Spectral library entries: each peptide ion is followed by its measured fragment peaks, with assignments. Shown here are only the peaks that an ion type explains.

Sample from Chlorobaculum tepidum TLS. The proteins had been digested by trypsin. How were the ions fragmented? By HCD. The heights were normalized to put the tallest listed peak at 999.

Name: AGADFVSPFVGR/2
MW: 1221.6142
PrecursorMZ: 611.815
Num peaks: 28
200.103 99 b3
219.149 32 FV-CO internal
232.140 90 y2
235.108 41 DF-CO internal
244.092 108 GAD internal
245.128 24 PF internal
247.144 38 FV internal
263.102 58 DF internal
315.130 176 b4
331.208 25 y3
332.161 32 SPF internal
334.139 39 ADF internal
391.161 54 GADF internal
434.203 87 a5
444.188 23 b5-H2O
462.198 102 b5
478.277 34 y4
533.272 41 a6
558.304 24 y5-NH3
561.267 25 b6
575.330 396 y5
644.350 32 y6-H2O
645.337 38 y6-NH3
662.362 999 y6
761.430 639 y7
908.498 369 y8
1023.524 193 y9
1094.565 24 y10
P(correct): 99%

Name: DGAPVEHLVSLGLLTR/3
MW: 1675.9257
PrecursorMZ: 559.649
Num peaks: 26
197.128 251 PV internal
201.122 219 SL internal
215.138 126 LT internal
216.097 103 a3
229.118 104 VE internal
244.092 253 b3
251.150 162 HL internal
267.108 200 EH internal
276.166 144 y2
326.170 147 PVE internal
389.249 275 y3
463.228 370 PVEH internal
502.333 142 y4
554.843 104 y10(2+)
576.312 357 PVEHL internal
619.364 137 y11(2+)
672.436 279 y6
675.380 154 PVEHLV internal
706.313 87 b7
717.425 685 y13(2+)
759.469 999 y7
819.397 115 b8
858.537 809 y8
971.621 432 y9
1108.669 173 y10
1237.721 194 y11
P(correct): 99%

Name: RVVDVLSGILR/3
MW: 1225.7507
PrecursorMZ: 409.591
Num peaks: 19
201.123 17 LS internal
256.177 39 b2
258.144 53 LSG internal
271.176 73 y2-NH3
288.203 102 y2
355.245 43 b3
384.262 19 y3-NH3
401.287 46 y3
453.245 45 b4-NH3
458.308 241 y4
470.272 999 b4
527.329 24 y5-H2O
541.344 51 a5
545.341 639 y5
569.341 477 b5
640.418 29 y6-H2O
654.432 51 a6
658.424 76 y6
682.425 63 b6
P(correct): 99%

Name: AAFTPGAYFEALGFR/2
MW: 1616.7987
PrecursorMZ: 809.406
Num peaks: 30
181.097 36 TP-H2O internal
199.107 56 TP internal
201.087 28 EA internal
219.113 28 AF internal
221.128 108 FT-CO internal
226.118 187 PGA internal
231.112 44 FT-H2O internal
249.123 188 FT internal
290.149 136 b3
302.150 43 AFT-H2O internal
320.160 33 AFT internal
346.176 30 FTP internal
348.155 28 FEA internal
373.187 37 b4-H2O
379.209 72 y3
389.182 66 PGAY internal
391.198 80 b4
492.293 57 y4
536.250 27 PGAYF internal
563.330 175 y5
614.311 94 y11(2+)
692.372 150 y6
839.440 243 y7
1002.503 214 y8
1073.542 103 y9
1130.563 339 y10
1210.597 48 y11-NH3
1227.615 999 y11
1228.618 999 y11 M+1
1328.663 74 y12
P(correct): 99%

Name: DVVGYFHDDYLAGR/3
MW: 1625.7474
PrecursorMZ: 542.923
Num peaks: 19
187.108 999 a2
215.103 291 b2
232.141 51 y2
253.093 42 HD internal
257.140 38 FH-CO internal
285.136 60 FH internal
303.178 102 y3
320.161 75 VGY internal
416.262 48 y4
473.724 376 y8(2+)
547.260 116 y9(2+)
579.327 167 y5
628.789 55 y10(2+)
657.302 282 y11(2+)
694.354 172 y6
706.836 241 y12(2+)
809.383 416 y7
946.443 306 y8
1093.510 128 y9
P(correct): 99%